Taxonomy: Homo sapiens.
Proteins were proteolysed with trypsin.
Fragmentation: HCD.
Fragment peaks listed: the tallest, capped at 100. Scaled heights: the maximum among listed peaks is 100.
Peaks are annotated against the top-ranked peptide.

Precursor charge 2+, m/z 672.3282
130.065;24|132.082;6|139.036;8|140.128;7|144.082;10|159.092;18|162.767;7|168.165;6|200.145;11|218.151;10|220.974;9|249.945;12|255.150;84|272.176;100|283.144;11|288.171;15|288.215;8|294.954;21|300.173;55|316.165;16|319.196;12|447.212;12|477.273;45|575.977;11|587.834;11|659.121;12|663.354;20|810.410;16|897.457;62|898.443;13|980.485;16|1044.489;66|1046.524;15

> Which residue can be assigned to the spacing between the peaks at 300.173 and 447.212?
A residue mass of 147.035, that of methionine (M) with oxidation, matches the observed gap of 147.039.

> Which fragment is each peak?
159.092 -> imm W | 218.151 -> y2 | 272.176 -> a2 | 300.173 -> b2 | 319.196 -> y3 | 447.212 -> b3 | 477.273 -> y5 | 663.354 -> y6 | 810.410 -> y7 | 897.457 -> y8 | 980.485 -> y9-CH4SO | 1044.489 -> y9

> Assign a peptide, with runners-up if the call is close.
  WLM(+15.99)SFWTGTAK (confidence 99%)

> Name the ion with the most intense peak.
The peak at m/z 272.176 is the ion a2, which here means the first 2 residues (WL), charge 1+, minus CO.

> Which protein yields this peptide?
E3 ubiquitin-protein ligase MARCHF6 (MARCHF6, O60337), residues 661 to 671.